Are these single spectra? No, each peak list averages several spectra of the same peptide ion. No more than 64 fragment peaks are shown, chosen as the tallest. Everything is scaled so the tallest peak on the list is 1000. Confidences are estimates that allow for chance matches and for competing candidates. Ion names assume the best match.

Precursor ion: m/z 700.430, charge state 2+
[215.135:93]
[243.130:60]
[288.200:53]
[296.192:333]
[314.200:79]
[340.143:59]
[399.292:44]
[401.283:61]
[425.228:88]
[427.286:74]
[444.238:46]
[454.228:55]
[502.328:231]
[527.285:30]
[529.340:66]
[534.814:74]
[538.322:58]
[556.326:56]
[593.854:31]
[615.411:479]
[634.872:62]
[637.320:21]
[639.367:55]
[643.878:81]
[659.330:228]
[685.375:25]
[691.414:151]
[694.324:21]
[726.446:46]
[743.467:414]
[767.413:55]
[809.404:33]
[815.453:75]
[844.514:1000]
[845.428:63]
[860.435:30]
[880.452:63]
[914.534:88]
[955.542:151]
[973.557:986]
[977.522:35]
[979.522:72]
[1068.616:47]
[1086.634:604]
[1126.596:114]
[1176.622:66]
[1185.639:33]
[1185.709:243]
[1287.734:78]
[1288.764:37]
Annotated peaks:
288.200 → y2 +LR
401.283 → y3 +I
502.328 → y4 +T
615.411 → y5 +I
743.467 → y6 +Q
844.514 → y7 +T
973.557 → y8 +E
1086.634 → y9 +L
1185.709 → y10 +V
643.878 → y11^2 +T
215.135 → b2 +IT
314.200 → b3 +V
427.286 → b4 +L
556.326 → b5 +E
726.446 → y6-17
955.542 → y8-18
1068.616 → y9-18
534.814 → y9-18^2
634.872 → y11-18^2
296.192 → b3-18
538.322 → b5-18
639.367 → b6-18
767.413 → b7-18
399.292 → a4
691.414 → parent-18^2
243.130 → int(LE)
444.238 → int(TQIT)
First choice: ITVLETQITILR (0.99)
Modifications: none
Elemental formula: C63H114N16O19
Calculated monoisotopic mass: 1398.8446 Da

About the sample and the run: Source species: Zea mays. How were the ions fragmented? By CID.